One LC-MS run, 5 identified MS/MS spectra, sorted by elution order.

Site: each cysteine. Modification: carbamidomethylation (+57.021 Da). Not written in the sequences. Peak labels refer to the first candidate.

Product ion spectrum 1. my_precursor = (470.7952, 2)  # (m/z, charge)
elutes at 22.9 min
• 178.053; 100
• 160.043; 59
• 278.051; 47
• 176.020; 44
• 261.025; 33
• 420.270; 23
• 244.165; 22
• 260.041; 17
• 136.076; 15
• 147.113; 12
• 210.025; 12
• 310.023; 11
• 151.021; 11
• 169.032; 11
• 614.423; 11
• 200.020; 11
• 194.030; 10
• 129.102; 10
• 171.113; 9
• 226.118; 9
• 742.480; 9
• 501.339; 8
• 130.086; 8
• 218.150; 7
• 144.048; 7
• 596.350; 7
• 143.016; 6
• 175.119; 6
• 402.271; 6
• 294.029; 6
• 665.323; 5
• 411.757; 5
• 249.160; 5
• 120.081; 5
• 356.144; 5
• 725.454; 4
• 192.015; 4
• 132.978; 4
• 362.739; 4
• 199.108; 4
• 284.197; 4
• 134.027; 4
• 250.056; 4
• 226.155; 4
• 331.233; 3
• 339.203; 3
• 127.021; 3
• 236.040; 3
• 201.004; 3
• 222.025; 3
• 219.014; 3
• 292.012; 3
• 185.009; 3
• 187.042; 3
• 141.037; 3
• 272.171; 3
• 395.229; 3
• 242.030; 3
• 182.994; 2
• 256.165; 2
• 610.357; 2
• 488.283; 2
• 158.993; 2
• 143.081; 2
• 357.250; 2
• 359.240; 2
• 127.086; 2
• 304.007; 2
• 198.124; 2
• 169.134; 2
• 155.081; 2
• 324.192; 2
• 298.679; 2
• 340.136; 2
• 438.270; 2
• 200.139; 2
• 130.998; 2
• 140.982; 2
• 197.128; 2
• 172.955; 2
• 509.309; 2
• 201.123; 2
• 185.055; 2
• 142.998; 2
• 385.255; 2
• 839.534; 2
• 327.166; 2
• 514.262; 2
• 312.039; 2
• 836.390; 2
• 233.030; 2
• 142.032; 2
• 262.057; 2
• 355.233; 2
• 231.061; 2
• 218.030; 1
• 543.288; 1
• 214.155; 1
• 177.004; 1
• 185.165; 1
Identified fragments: 129.102: y1-H2O, 130.086: y1-NH3, 147.113: y1, 171.113: a2, 199.108: b2, 200.139: y2-H2O, 201.123: y2-NH3, 218.150: y2, 327.166: b3, 331.233: y3, 402.271: y4, 411.757: y8-NH3²⁺, 420.270: y8²⁺, 501.339: y5, 610.357: b6, 614.423: y6, 725.454: y7-NH3, 742.480: y7, 839.534: y8
Suggested sequence: TPQIVALAK (confidence 99%)
Theoretical neutral mass: 939.5753 Da
Cleavages seen: 8 of 8
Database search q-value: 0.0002

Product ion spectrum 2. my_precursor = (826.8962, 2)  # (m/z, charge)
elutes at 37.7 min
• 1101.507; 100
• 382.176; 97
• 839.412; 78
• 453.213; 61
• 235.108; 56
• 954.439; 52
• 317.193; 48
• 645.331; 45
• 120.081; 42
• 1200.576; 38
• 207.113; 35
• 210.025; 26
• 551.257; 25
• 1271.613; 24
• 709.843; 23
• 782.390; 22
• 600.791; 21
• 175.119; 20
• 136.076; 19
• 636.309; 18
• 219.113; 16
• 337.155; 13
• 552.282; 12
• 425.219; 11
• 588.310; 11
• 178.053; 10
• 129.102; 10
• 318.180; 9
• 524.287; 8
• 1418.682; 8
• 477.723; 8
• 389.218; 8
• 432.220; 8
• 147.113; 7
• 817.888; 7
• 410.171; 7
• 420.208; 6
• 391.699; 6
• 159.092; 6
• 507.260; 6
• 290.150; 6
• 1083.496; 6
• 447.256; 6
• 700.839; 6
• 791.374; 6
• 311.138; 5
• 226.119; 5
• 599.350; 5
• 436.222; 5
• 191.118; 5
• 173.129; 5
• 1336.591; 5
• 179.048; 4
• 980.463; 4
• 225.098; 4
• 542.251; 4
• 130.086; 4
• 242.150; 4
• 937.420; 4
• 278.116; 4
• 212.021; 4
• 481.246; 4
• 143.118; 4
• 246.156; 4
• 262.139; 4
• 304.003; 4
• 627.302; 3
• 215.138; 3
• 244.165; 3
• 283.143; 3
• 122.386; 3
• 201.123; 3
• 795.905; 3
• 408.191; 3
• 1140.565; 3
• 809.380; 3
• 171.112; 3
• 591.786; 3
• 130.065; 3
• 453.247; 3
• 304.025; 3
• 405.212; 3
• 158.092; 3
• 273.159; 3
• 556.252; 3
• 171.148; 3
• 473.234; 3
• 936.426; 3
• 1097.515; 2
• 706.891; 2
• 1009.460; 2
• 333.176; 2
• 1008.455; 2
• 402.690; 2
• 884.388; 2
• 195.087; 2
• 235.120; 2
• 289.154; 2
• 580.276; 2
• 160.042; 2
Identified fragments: 120.081: immonium F, 136.076: immonium Y, 143.118: internal-AV-CO, 158.092: y1-NH3, 171.112: internal-AV, 175.119: y1, 191.118: internal-FA-CO, 195.087: internal-GH, 207.113: a2, 219.113: internal-FA, 235.108: b2, 246.156: y2, 283.143: internal-YF-CO, 311.138: internal-YF, 317.193: y3, 318.180: internal-FAV, 382.176: b3, 391.699: y8²⁺, 420.208: y9²⁺, 425.219: a4, 432.220: y4, 453.213: b4, 477.723: y10²⁺, 481.246: internal-YFAV, 524.287: a5, 542.251: y11-H2O²⁺, 551.257: y11²⁺, 552.282: b5, 588.310: y6, 591.786: y12-H2O²⁺, 600.791: y12²⁺, 627.302: y13-H2O²⁺, 636.309: y13²⁺, 645.331: y7, 700.839: y14-H2O²⁺, 709.843: y14²⁺, 782.390: y8, 791.374: y15²⁺, 817.888: p-H2O²⁺, 839.412: y9, 936.426: y10-H2O, 937.420: y10-NH3, 954.439: y10, 980.463: a9, 1008.455: b9, 1009.460: b9 iso1, 1083.496: y11-H2O, 1101.507: y11, 1200.576: y12, 1271.613: y13, 1336.591: b13, 1418.682: y14
Suggested sequence: AYFAVFDGHGGVDAAR (confidence 99%)
Theoretical neutral mass: 1651.7743 Da
Cleavages seen: 14 of 15
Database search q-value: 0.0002

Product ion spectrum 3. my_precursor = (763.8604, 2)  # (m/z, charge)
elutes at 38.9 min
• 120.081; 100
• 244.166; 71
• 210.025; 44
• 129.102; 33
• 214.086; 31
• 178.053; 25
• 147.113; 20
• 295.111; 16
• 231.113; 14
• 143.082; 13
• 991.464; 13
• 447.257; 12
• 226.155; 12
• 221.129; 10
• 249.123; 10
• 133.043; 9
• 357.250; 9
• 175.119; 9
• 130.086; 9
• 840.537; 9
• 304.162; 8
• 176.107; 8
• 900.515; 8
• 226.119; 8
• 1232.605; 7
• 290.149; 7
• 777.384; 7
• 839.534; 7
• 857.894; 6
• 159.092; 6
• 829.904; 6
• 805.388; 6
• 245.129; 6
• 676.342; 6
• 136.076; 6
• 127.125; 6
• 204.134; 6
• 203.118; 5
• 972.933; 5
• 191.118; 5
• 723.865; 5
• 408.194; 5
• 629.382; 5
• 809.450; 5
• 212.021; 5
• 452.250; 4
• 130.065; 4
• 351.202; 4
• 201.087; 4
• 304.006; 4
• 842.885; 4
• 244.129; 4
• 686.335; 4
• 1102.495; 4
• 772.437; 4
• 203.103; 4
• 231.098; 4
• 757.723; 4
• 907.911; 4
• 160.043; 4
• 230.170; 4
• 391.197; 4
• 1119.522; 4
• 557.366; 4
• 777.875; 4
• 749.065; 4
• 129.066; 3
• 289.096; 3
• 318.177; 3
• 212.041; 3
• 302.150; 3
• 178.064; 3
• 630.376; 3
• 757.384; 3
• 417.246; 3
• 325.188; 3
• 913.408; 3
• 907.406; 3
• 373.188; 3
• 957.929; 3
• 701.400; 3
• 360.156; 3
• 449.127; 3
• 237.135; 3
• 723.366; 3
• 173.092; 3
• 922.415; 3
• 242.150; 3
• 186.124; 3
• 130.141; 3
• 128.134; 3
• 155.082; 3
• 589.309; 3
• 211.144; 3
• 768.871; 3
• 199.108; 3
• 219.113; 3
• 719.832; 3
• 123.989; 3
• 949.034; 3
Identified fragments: 120.081: immonium F, 129.102: y1-H2O, 130.086: y1-NH3, 147.113: y1, 159.092: immonium W, 186.124: y2-H2O, 204.134: y2, 231.113: b2-CH4SO, 295.111: b2, 351.202: y3, 408.194: b3, 452.250: y4, 589.309: y5, 676.342: y6, 805.388: y7, 991.464: y8, 1102.495: y9-NH3, 1119.522: y9, 1232.605: y10
Suggested sequence: FM(+15.99)LQWESHTFGK (confidence 99%)
Theoretical neutral mass: 1525.7024 Da
Cleavages seen: 10 of 11
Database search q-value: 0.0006

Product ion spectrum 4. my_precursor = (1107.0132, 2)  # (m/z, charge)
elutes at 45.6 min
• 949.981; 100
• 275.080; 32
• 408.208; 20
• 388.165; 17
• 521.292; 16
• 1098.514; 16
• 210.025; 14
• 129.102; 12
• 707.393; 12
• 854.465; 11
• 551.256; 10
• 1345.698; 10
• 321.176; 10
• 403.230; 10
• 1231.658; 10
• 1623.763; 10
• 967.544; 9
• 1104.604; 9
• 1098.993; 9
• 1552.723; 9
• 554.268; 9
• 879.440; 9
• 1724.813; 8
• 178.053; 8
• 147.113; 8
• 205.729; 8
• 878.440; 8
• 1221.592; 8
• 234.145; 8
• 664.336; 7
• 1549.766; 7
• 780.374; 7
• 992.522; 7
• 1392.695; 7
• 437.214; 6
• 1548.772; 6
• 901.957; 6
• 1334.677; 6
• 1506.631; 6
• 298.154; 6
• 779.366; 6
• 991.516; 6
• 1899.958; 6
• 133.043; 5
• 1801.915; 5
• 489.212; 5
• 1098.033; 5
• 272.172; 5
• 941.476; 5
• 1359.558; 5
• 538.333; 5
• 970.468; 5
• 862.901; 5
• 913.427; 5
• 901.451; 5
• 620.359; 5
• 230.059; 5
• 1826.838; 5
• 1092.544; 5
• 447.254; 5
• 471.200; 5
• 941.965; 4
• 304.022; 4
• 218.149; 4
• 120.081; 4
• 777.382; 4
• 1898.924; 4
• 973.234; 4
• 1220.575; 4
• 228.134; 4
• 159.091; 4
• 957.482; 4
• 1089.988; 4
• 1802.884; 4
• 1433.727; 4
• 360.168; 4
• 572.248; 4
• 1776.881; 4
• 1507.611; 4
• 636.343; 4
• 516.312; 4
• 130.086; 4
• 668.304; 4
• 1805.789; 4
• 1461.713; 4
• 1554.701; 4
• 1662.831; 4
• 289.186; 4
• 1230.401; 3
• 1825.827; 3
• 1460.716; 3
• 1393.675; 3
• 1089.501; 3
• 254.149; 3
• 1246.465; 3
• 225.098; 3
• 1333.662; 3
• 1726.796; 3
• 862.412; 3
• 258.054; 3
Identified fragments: 120.081: immonium F, 129.102: y1-H2O, 130.086: y1-NH3, 133.043: a1, 147.113: y1, 234.145: y2, 258.054: b2-NH3, 275.080: b2, 321.176: y3, 360.168: a3, 388.165: b3, 408.208: y4, 471.200: b4-H2O, 489.212: b4, 521.292: y5, 572.248: b5-H2O, 620.359: y6, 707.393: y7, 854.465: y8, 862.901: y15²⁺, 913.427: y16²⁺, 967.544: y9, 1104.604: y10, 1246.465: b10, 1359.558: b11, 1392.695: y12, 1506.631: b12, 1552.723: y13, 1623.763: y14, 1724.813: y15
Suggested sequence: CNLTTACCQHLFSVLSSSK (confidence 99%)
Theoretical neutral mass: 2212.0075 Da
Cleavages seen: 16 of 18
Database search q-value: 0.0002

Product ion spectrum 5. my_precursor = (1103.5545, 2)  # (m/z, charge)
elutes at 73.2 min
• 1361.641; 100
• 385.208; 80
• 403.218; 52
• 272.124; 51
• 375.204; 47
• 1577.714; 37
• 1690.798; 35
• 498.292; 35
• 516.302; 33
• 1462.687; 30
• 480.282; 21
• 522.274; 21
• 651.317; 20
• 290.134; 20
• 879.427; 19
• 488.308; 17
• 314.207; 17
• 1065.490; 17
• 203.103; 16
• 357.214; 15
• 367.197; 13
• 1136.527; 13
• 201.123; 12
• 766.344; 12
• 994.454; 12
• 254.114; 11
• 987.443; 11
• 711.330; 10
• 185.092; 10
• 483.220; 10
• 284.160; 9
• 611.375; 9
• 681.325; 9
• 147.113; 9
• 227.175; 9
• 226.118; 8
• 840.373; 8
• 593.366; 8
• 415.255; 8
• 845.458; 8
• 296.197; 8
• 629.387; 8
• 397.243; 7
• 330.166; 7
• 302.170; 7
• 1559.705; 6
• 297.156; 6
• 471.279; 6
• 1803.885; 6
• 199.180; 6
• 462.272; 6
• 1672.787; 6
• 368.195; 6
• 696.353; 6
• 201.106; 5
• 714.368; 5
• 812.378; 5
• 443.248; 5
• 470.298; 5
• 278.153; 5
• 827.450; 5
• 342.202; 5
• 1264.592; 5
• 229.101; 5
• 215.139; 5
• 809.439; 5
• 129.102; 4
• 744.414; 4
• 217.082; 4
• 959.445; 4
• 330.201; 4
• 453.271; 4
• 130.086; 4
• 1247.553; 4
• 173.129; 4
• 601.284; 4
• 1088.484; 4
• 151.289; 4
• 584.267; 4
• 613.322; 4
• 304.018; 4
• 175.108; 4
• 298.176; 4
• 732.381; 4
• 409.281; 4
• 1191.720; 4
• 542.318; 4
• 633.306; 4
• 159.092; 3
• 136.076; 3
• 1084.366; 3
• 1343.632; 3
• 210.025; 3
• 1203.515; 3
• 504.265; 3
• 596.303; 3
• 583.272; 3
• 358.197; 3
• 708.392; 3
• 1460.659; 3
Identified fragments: 129.102: y1-H2O, 130.086: y1-NH3, 147.113: y1, 173.129: internal-SL-CO, 175.108: a2, 185.092: b2-H2O, 199.180: internal-LI-CO, 201.106: internal-PM-CO, 201.123: internal-SL, 203.103: b2, 217.082: internal-DT, 226.118: internal-PQ, 227.175: internal-LI, 229.101: internal-PM, 272.124: b3-H2O, 278.153: y2, 284.160: internal-TSL-H2O, 290.134: b3, 296.197: internal-SLI-H2O, 297.156: internal-PQA, 302.170: internal-TSL, 314.207: internal-SLI, 330.166: internal-LDT, 342.202: internal-ILD, 368.195: internal-PQAA, 375.204: y3, 385.208: b4-H2O, 403.218: b4, 415.255: internal-TSLI, 443.248: internal-ILDT, 483.220: internal-PQAAD, 488.308: a5, 498.292: b5-H2O, 504.265: y4-H2O, 516.302: b5, 522.274: y4, 596.303: internal-PQAADL, 611.375: b6-H2O, 629.387: b6, 633.306: y5-H2O, 651.317: y5, 681.325: y12²⁺, 744.414: b7, 766.344: y6, 827.450: b8-H2O, 845.458: b8, 879.427: y7, 994.454: y8, 1065.490: y9, 1136.527: y10, 1247.553: y11-NH3, 1264.592: y11, 1343.632: y12-H2O, 1361.641: y12, 1462.687: y13, 1559.705: y14-H2O, 1577.714: y14, 1672.787: y15-H2O, 1690.798: y15, 1803.885: y16
Suggested sequence: TTSLILDTPQAADLDEFPMK (confidence 99%)
Theoretical neutral mass: 2205.0875 Da
Cleavages seen: 18 of 19
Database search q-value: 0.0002

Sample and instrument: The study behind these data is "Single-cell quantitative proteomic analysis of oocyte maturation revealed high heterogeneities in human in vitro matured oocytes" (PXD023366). Taxon: Homo sapiens. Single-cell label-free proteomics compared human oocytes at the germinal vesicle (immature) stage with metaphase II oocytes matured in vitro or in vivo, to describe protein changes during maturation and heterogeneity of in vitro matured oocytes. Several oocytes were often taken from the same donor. Recorded for this sample: material: oocyte (single cell); time: metaphase II; treatment: in vitro maturation. The protease used was trypsin. Instrument: Q Exactive HF; fragmentation: HCD.